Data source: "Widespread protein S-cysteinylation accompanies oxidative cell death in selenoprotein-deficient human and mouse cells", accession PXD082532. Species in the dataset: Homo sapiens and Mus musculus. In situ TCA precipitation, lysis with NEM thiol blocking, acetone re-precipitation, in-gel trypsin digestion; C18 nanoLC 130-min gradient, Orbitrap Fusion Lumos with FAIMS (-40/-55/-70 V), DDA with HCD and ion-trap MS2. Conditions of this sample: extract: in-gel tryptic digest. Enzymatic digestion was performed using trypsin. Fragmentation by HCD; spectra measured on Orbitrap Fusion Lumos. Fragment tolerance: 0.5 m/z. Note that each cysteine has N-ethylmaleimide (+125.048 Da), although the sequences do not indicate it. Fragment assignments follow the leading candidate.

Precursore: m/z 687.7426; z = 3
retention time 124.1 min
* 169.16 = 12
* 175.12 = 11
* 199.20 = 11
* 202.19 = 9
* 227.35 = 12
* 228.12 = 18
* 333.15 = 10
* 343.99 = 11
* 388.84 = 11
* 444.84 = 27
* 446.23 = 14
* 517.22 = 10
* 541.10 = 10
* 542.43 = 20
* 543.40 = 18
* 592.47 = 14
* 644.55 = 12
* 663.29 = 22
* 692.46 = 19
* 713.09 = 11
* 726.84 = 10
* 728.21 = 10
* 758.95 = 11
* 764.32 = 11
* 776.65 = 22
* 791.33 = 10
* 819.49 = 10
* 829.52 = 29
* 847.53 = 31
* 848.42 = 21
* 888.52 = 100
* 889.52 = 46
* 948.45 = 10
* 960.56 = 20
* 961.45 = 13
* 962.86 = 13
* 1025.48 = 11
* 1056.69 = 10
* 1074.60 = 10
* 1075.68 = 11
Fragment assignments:
b7++ 388.84
y8++ 444.84
y4 446.23
b5 592.47
b6 663.29
y6 692.46
b14++ 758.95
y7 791.33
a8 819.49
b8-H2O 829.52
b8 847.53
b8 isotope 848.42
y8 888.52
y8 isotope 889.52
b9 960.56
b9 isotope 961.45
b10 1074.60
Best hit: (ac)-EHLGLALALNVPVFVVVTK 0.55